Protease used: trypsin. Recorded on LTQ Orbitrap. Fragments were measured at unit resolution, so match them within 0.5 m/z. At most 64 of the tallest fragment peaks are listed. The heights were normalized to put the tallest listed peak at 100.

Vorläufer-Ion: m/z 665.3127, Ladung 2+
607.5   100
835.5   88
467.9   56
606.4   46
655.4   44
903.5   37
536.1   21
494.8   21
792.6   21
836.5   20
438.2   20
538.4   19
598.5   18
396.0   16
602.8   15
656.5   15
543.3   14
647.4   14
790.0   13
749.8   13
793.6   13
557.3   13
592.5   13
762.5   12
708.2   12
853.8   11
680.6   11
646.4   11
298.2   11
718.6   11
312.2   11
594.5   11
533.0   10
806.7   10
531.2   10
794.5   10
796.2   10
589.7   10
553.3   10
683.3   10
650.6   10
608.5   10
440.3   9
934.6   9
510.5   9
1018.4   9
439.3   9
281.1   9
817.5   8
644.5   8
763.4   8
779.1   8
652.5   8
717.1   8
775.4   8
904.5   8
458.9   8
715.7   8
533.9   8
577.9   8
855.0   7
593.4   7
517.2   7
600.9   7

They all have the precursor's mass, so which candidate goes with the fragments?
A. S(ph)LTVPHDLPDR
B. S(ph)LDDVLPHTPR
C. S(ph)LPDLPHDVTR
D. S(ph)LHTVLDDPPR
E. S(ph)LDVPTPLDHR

Choice E, S(ph)LDVPTPLDHR. Matched b and y ions: 3 for A, 7 for B, 3 for C, 2 for D and 12 for E.

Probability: 99%
Peak assignments: y7 = 835.5 | y8(2+) = 467.9 | b8 = 903.5 | y7 iso1 = 836.5 | b3 = 396.0 | b3-H3PO4 = 298.2 | y2 = 312.2 | y8 = 934.6 | b9 = 1018.4 | b2 = 281.1 | b8 iso1 = 904.5 | y8-H2O(2+) = 458.9